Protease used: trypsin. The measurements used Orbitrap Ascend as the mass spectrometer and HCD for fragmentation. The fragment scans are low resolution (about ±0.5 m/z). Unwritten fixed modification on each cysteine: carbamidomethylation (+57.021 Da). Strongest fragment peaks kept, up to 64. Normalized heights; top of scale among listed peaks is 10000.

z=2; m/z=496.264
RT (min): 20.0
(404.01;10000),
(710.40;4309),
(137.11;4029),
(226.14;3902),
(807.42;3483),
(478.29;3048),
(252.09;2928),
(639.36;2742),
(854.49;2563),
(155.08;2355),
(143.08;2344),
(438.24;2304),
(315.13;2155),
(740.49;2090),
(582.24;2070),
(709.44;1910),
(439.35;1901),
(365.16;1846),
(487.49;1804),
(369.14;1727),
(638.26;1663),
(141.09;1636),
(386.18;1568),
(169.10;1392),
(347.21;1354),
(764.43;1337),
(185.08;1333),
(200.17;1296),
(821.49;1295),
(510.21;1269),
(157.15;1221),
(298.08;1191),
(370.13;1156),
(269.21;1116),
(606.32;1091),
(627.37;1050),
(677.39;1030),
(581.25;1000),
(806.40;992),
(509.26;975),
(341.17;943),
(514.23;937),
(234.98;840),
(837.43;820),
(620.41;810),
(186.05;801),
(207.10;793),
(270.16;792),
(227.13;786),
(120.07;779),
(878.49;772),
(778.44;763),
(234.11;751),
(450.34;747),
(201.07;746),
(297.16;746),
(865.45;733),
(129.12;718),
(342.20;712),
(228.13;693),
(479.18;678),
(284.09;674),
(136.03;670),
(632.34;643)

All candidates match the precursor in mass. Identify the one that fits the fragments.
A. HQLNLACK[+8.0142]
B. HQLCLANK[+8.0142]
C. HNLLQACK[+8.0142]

It is C, HNLLQACK[+8.0142]. Matches (b and y ions) = 7 for A, 6 for B and 13 for C.

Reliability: very high, 99%
Peak identities: y1 at 155.08, y2 at 315.13, y3 at 386.18, y4 at 514.23, y5 at 627.37, y6 at 740.49, y7 at 854.49, b2 at 252.09, b3 at 365.16, b4 at 478.29, b5 at 606.32, b6 at 677.39, b7 at 837.43, y1-H2O at 137.11, y2-H2O at 297.16, y2-NH3 at 298.08, y3-NH3 at 369.14, b2-H2O at 234.11, b2-NH3 at 234.98, b3-H2O at 347.21, a4 at 450.34, prec-H2O++ at 487.49, b4 M+1 at 479.18